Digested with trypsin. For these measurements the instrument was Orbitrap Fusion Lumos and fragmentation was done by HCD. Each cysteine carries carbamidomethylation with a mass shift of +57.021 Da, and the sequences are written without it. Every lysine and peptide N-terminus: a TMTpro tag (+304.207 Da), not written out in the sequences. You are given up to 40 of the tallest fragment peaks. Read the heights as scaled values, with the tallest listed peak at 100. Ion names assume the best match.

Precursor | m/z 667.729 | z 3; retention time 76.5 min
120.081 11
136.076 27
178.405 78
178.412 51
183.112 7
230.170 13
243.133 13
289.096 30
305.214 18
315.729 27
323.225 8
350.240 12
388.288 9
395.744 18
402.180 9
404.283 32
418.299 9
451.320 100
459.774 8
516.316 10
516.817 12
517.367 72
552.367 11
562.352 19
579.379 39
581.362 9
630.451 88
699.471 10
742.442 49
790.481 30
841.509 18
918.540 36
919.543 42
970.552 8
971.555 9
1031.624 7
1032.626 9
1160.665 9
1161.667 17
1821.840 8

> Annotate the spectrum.
451.32 -> y1 | 630.45 -> b3 | 517.37 -> b2 | 742.44 -> y3 | 579.38 -> y2 | 918.54 -> b5 | 404.28 -> b1 | 790.48 -> b4 | 289.10 -> int(CQ) | 136.08 -> Y immonium | 562.35 -> y2-17 | 841.51 -> y4 | 305.21 -> tag ion | 243.13 -> int(LE) | 1160.67 -> b7 | 971.56 -> y5 13C | 402.18 -> int(LCQ) | 970.55 -> y5 | 1031.62 -> b6

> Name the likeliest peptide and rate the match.
VILCQLEVYQK
How sure: near certain, 99%
Runners-up: none